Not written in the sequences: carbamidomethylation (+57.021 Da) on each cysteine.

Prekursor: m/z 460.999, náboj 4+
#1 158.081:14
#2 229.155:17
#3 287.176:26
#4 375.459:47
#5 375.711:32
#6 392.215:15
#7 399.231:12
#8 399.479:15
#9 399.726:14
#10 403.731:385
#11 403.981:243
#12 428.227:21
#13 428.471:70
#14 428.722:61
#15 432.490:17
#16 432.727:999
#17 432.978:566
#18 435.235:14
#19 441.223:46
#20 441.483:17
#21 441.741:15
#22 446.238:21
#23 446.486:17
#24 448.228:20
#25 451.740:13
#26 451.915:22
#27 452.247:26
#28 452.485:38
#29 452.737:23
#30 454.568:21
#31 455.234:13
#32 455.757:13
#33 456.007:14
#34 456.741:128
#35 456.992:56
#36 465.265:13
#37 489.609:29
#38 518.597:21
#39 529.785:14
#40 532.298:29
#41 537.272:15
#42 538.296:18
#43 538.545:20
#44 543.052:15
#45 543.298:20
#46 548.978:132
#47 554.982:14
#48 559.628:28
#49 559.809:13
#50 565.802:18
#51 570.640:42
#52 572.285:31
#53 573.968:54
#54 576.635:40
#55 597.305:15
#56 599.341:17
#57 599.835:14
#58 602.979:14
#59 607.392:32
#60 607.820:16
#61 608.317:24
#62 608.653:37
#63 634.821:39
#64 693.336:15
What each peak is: y4^2 287.176, b6^2 392.215, y3-H2O 399.231, y12^4 403.731, y12^4 iso1 403.981, y13^4 432.490, b7-NH3^2 448.228, b7^2 456.741, y7^2 465.265, b12^3 518.597, y8^2 529.785, b13^3 570.640, b10^2 634.821
Hits:
1. NDQLRREQVERERL	90%
PTMs: none
Formula: C74H129N29O26
Share of listed intensity explained: 25%
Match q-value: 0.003
Protein match: Uncharacterized protein (CHLRE_06g278255v5, A0A2K3DPC8)
Location: 141-154
Measured neutral mass: 1839.967 Da
Order not fixed by the main ion series: Q3-R6, Q8-E10, R11-E12

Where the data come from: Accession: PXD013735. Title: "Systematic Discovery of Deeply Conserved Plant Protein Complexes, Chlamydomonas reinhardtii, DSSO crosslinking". Source species: Chlamydomonas reinhardtii. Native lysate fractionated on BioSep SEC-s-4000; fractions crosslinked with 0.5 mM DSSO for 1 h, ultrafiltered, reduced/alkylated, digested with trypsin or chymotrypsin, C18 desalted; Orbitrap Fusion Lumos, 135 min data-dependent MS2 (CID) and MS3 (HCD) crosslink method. Sample conditions: run type: fraction series; strain: UTEX 90; material: whole-cell native extract; treatment: DSSO crosslinking (0.5 mM, 1 hour); extract: size exclusion chromatography fraction of native extract; fraction: SEC fraction 16. For digestion, chymotrypsin was used. Fragmentation was carried out by CID, with Orbitrap Fusion Lumos as the instrument.